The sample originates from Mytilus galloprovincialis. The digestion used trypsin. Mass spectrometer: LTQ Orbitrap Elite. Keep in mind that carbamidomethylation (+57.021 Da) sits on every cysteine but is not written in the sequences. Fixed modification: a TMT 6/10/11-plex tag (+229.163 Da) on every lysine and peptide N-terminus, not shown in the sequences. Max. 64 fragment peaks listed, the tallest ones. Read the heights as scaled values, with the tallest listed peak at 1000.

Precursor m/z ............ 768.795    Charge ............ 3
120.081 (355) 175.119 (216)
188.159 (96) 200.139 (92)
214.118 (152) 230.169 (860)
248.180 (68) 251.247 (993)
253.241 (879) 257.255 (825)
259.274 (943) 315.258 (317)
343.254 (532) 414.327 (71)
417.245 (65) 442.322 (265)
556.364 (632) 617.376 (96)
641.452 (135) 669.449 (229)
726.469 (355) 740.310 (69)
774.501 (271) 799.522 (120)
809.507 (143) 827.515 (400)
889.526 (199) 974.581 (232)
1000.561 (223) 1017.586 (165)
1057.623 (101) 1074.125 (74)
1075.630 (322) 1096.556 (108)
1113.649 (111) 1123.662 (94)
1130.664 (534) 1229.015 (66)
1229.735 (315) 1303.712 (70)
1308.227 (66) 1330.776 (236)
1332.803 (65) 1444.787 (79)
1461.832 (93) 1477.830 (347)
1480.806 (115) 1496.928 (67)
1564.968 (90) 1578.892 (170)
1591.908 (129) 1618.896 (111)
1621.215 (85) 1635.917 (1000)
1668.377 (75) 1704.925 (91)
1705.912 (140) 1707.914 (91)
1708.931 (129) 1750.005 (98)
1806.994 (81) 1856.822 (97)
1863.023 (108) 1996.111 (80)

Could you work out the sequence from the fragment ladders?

A precursor at m/z 768.795 with charge 3+ means a neutral mass of 2303.363 Da.

With water plus a proton (19.018) as the starting point, the y ladder from the C-terminus reads:
y1 175.119: +156.101 = R
y3 417.245: +242.126 = a gap consistent with E + L/I
y4 774.501: +357.256 = K(+229.16)
y5 889.526: +115.025 = D
y6 1017.586: +128.060 = Q
y7 1130.664: +113.078 = L/I
y8 1229.735: +99.071 = V
y9 1330.776: +101.041 = T
y10 1477.830: +147.054 = F
y11 1578.892: +101.062 = T
y12 1635.917: +57.025 = G
Going from the last y ion to the whole peptide (MH+): 668.45 = unidentified residues

b ladder as read from the N-terminus, with a proton (1.007) as the base:
b1 343.254: +342.247 = L/I with the terminal +229.16
b2 442.322: +99.068 = V
b3 556.364: +114.042 = N
b4 669.449: +113.085 = L/I
b5 726.469: +57.020 = G
b6 827.515: +101.046 = T
b7 974.581: +147.066 = F
b8 1075.630: +101.049 = T

Reading, N- to C-terminus: LVNLGTFTVLQDK{242.126}R (unresolved stretches are given as masses). Any L could be I.

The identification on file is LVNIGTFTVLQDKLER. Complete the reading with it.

242.126 Da is LE, whose residues add up to 242.127.
The peptide's calculated mass is 2303.362 Da.

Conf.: 0.99
Ion assignments:
Imm-F: 120.081
y1+: 175.119
internal VN: 214.118
intact tag: 230.169
a1+: 315.258
b1+: 343.254
a2+: 414.327
y3+: 417.245
b2+: 442.322
b3+: 556.364
a4+: 641.452
b4+: 669.449
b5+: 726.469
y4+: 774.501
a6+: 799.522
b6-H2O+: 809.507
b6+: 827.515
y5+: 889.526
b7+: 974.581
y6-NH3+: 1000.561
y6+: 1017.586
b8-H2O+: 1057.623
b8+: 1075.630
y7-NH3+: 1113.649
y7+: 1130.664
y8+: 1229.735
y9+: 1330.776
y10+: 1477.830
y11+: 1578.892
y12-NH3+: 1618.896
y12+: 1635.917
y14+: 1863.023